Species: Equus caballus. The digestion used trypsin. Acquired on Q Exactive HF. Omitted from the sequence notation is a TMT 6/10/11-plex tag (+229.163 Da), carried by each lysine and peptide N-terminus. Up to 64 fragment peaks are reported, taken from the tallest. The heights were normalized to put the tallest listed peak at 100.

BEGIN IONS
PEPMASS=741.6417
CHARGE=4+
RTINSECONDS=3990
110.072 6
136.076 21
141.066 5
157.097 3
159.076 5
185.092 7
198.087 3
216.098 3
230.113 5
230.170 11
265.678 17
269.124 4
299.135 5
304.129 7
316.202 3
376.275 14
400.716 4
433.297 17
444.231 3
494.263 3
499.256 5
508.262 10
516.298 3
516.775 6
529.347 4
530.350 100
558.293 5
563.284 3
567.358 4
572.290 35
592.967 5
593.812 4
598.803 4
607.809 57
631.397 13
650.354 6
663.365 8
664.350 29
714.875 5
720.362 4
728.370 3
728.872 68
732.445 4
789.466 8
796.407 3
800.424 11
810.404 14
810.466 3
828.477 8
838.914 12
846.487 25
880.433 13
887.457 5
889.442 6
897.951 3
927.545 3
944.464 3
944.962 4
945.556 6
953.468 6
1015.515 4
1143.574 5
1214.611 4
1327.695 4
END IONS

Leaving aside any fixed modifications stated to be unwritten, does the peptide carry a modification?
No modification to report.

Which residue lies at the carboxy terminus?
Lysine, i.e. K.

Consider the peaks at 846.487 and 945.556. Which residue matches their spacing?
Gap 99.069: valine (V), residue mass 99.068.

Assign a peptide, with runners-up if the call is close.
1) QGTFHSQQALEYGTQLVGGTTPGK (very high)

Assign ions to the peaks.
mz,ion
376.275,y1
433.297,y2
530.350,y3
265.678,y3(2+)
631.397,y4
316.202,y4(2+)
732.445,y5
789.466,y6
846.487,y7
945.556,y8
516.298,b3
663.365,b4
800.424,b5
400.716,b5(2+)
887.457,b6
444.231,b6(2+)
1015.515,b7
508.262,b7(2+)
1143.574,b8
572.290,b8(2+)
1214.611,b9
607.809,b9(2+)
1327.695,b10
664.350,b10(2+)
728.872,b11(2+)
810.404,b12(2+)
838.914,b13(2+)
889.442,b14(2+)
953.468,b15(2+)
828.477,y7-H2O
927.545,y8-H2O
499.256,b7-H2O(2+)
563.284,b8-H2O(2+)
598.803,b9-H2O(2+)
720.362,b11-NH3(2+)
880.433,b14-H2O(2+)
944.464,b15-H2O(2+)
944.962,b15-NH3(2+)
141.066,int. GT-H2O
157.097,int. VG
159.076,int. GT
198.087,int. SQ-H2O
216.098,int. SQ
230.113,int. TQ
110.072,H immonium
136.076,Y immonium
230.170,cleaved tag

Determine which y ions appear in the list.
y1, y2, y3, y4, y5, y6, y7 and y8.

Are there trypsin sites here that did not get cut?
None.

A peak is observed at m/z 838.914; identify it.
m/z 838.914 is identified as b13(2+), representing the first 13 residues (QGTFHSQQALEYG), charge 2+.